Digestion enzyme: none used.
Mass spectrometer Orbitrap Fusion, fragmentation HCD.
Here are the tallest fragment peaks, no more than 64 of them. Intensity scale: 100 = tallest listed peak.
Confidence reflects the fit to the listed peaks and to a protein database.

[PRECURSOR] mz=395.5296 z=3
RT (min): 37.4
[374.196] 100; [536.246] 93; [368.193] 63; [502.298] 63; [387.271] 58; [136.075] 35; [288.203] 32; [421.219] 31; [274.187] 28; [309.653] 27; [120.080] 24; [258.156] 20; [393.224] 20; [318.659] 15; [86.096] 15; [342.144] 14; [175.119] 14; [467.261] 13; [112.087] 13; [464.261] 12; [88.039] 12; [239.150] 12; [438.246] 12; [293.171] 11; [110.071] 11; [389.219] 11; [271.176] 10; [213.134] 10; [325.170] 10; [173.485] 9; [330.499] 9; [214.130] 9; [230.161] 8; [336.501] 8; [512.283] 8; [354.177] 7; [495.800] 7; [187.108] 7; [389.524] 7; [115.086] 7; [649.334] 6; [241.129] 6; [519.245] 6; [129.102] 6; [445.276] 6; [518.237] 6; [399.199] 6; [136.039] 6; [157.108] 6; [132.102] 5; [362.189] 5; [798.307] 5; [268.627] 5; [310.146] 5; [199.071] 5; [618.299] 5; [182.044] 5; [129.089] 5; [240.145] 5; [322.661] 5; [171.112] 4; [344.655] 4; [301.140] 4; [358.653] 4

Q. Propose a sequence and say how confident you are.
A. RTYDM[+15.9949]DVRL (confidence 99%)

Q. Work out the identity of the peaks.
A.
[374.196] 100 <p-CH4SO+++>; [536.246] 93 <b4>; [368.193] 63 <unknown>; [502.298] 63 <y4>; [387.271] 58 <y3>; [136.075] 35 <imm Y>; [288.203] 32 <y2>; [421.219] 31 <b3>; [274.187] 28 <unknown>; [309.653] 27 <unknown>; [120.080] 24 <unknown>; [258.156] 20 <b2>; [393.224] 20 <a3>; [318.659] 15 <unknown>; [86.096] 15 <imm L/I>; [342.144] 14 <b5++>; [175.119] 14 <unknown>; [467.261] 13 <unknown>; [112.087] 13 <imm R-NH3>; [464.261] 12 <unknown>; [88.039] 12 <imm D>; [239.150] 12 <unknown>; [438.246] 12 <unknown>; [293.171] 11 <y5-CH4SO++>; [110.071] 11 <unknown>; [389.219] 11 <unknown>; [271.176] 10 <y2-NH3>; [213.134] 10 <unknown>; [325.170] 10 <y5++>; [173.485] 9 <unknown>; [330.499] 9 <unknown>; [214.130] 9 <unknown>; [230.161] 8 <a2>; [336.501] 8 <unknown>; [512.283] 8 <unknown>; [354.177] 7 <unknown>; [495.800] 7 <unknown>; [187.108] 7 <unknown>; [389.524] 7 <p-H2O+++>; [115.086] 7 <unknown>; [649.334] 6 <y5>; [241.129] 6 <b2-NH3>; [519.245] 6 <unknown>; [129.102] 6 <unknown>; [445.276] 6 <unknown>; [518.237] 6 <b4-H2O>; [399.199] 6 <unknown>; [136.039] 6 <unknown>; [157.108] 6 <unknown>; [132.102] 5 <y1>; [362.189] 5 <unknown>; [798.307] 5 <b6>; [268.627] 5 <b4++>; [310.146] 5 <unknown>; [199.071] 5 <unknown>; [618.299] 5 <unknown>; [182.044] 5 <unknown>; [129.089] 5 <unknown>; [240.145] 5 <b2-H2O>; [322.661] 5 <unknown>; [171.112] 4 <unknown>; [344.655] 4 <unknown>; [301.140] 4 <unknown>; [358.653] 4 <unknown>